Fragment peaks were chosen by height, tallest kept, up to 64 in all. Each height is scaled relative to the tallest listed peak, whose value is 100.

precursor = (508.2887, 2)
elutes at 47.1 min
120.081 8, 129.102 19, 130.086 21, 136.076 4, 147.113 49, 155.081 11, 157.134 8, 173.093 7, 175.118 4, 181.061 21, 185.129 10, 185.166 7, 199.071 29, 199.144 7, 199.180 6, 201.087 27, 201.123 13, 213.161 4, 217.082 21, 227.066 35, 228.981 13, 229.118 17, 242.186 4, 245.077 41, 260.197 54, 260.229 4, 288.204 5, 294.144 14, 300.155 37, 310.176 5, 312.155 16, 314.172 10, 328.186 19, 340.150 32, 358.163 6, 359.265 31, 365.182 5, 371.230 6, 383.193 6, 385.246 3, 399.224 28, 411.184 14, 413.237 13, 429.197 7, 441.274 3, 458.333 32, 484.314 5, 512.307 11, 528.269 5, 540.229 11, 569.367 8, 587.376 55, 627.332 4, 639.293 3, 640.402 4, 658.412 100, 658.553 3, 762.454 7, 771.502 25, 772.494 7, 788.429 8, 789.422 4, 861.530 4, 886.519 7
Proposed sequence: EDLAEVVIK
Confidence: firm, 99%
Modifications: none; Elemental formula: C45H78N10O16; Calculated mass: 1014.5597 Da; Explained intensity: 79%; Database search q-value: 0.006; Measured neutral mass: 1014.563 Da; Residues whose order the peaks leave open: none
Peak identities: 129.102 is y1-H2O, 130.086 is y1-NH3, 147.113 is y1, 157.134 is int LA-CO, 173.093 is int AE-CO, 185.129 is int LA, 185.166 is int VI-CO, 199.144 is int VV, 201.087 is int AE, 201.123 is int DL-CO, 213.161 is int VI, 217.082 is a2, 227.066 is b2-H2O, 229.118 is int DL, 242.186 is y2-H2O, 245.077 is b2, 260.197 is y2, 300.155 is int DLA, 310.176 is int EVV-H2O, 314.172 is int LAE, 328.186 is int EVV, 340.150 is b3-H2O, 358.163 is b3, 359.265 is y3, 399.224 is int AEVV, 411.184 is b4-H2O, 413.237 is int LAEV, 429.197 is b4, 441.274 is int EVVI, 458.333 is y4, 540.229 is b5-H2O, 569.367 is y5-H2O, 587.376 is y5, 639.293 is b6-H2O, 640.402 is y6-H2O, 658.412 is y6, 771.502 is y7, 886.519 is y8

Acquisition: Conditions of this sample: organism: Metallosphaera javensis and Candidatus Micrarchaeota ARM-1; material: whole cells; treatment: co-culture with symbiont ARM-1. Protease: trypsin. For these measurements the instrument was Orbitrap Exploris 480 and fragmentation was done by HCD.